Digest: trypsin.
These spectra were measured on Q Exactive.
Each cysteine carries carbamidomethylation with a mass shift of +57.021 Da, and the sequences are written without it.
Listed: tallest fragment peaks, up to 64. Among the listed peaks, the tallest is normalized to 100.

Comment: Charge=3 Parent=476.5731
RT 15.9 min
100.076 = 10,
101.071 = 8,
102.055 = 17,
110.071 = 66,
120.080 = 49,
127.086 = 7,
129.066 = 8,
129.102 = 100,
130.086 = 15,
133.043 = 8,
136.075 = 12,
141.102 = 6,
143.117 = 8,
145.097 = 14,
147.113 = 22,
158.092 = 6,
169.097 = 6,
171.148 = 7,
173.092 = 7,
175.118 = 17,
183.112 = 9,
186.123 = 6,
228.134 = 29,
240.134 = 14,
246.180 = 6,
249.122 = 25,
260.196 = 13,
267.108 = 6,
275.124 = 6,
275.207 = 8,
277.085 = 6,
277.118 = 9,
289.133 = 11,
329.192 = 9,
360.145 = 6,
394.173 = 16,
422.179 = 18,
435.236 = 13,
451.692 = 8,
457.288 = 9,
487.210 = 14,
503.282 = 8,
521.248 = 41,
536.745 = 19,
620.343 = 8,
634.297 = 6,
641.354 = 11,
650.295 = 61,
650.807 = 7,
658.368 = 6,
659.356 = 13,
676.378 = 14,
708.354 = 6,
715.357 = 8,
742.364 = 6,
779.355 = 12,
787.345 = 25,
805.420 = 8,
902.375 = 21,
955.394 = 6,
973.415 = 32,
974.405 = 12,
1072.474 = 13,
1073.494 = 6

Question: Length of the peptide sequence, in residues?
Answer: 13 amino acid residues.

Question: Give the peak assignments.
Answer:
ion	m/z
y1	175.12
y3	422.18
y4	521.25
y5	650.30
y6	787.35
y6 2+	394.17
y7	902.38
y7 2+	451.69
y8	973.42
y8 2+	487.21
y9	1072.47
y9 2+	536.75
b2	186.12
b7	641.35
y1-NH3	158.09
y8-H2O	955.39
b2-NH3	169.10
b3-NH3	240.13
b3-H2O 2+	120.08
int(GA-CO)	101.07
int(GA)	129.07
int(GAV)	228.13
int(HE)	267.11
immonium E	102.06
immonium H	110.07
immonium C(cam)	133.04

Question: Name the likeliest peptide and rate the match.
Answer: KGAVVADHEVCSR - 99%

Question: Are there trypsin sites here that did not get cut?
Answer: Yes; the enzyme missed 1, after K1.

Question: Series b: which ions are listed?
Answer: b2 and b7.